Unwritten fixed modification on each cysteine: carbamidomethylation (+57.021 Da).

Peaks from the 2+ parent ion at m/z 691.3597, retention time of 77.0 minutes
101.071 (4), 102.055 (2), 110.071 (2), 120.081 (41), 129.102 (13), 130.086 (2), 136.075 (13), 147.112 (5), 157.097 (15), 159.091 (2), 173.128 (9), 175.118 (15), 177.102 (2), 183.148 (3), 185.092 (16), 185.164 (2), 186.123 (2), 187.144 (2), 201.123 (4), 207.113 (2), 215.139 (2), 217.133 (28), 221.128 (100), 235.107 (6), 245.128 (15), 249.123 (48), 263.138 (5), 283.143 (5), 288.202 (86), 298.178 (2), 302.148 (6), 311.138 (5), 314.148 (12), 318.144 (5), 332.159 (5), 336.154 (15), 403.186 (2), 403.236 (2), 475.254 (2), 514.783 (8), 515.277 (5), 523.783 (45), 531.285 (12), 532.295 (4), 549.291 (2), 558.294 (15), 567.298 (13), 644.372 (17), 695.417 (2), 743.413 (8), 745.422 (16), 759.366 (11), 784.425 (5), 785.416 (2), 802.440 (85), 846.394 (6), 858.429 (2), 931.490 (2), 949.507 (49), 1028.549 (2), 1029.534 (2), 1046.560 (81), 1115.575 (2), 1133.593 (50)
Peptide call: TFSPFGTIQDIR
Match probability: 0.99
Chemical formula: C63H96N16O19
Protein's organism: Nasonia vitripennis
Ion assignments:
imm. Q	101.071
imm. F	120.081
internal-SP-CO	157.097
y1	175.118
internal-SP	185.092
internal-TI-CO	187.144
internal-FS-CO	207.113
internal-TI	215.139
internal-PF-CO	217.133
a2	221.128
internal-FS	235.107
internal-PF	245.128
b2	249.123
y2	288.202
internal-PFG	302.148
internal-FSP-H2O	314.148
b3-H2O	318.144
internal-FSP	332.159
b3	336.154
y8++	475.254
y9-H2O++	514.783
y9++	523.783
y4	531.285
y10-H2O++	558.294
y10++	567.298
y5	644.372
y6	745.422
y7-H2O	784.425
y7-NH3	785.416
y7	802.440
y8-H2O	931.490
y8	949.507
y9-H2O	1028.549
y9-NH3	1029.534
y9	1046.560
y10-H2O	1115.575
y10	1133.593

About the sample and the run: The sample was obtained from Nasonia vitripennis. The protease here was trypsin. Acquired on Q Exactive HF.